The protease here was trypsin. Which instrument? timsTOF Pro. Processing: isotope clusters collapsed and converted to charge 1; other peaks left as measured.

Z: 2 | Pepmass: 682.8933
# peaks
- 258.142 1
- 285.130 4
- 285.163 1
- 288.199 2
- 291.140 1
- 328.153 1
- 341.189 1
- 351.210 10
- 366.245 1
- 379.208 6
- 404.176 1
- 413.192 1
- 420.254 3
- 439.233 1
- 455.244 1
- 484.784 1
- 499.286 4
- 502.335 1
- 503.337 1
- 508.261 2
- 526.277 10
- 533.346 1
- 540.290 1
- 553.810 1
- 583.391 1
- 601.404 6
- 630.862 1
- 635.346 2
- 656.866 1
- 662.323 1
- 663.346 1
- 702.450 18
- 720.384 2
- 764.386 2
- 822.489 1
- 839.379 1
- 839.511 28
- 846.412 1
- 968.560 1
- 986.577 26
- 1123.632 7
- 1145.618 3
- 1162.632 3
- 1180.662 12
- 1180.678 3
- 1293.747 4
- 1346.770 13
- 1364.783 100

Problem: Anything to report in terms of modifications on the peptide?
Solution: None.

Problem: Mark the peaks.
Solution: 288.199 = y2; 379.208 = b4; 420.254 = y7++; 439.233 = internal HTVT; 484.784 = y8-H2O++; 502.335 = y4; 508.261 = b5-H2O; 526.277 = b5; 553.810 = y9-NH3++; 583.391 = y5-H2O; 601.404 = y5; 635.346 = a6; 663.346 = b6; 702.450 = y6; 764.386 = b7; 822.489 = y7-NH3; 839.511 = y7; 968.560 = y8-H2O; 986.577 = y8; 1123.632 = y9; 1162.632 = y10-H2O; 1180.662 = y10; 1293.747 = y11; 1364.783 = prec

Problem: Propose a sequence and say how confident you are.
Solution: ALGHFHTVTLLR (0.99)

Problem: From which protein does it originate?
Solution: Basement membrane-specific heparan sulfate proteoglycan core protein (HSPG2, P98160), residues 3753 to 3764.

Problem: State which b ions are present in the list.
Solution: b4, b5, b6 and b7.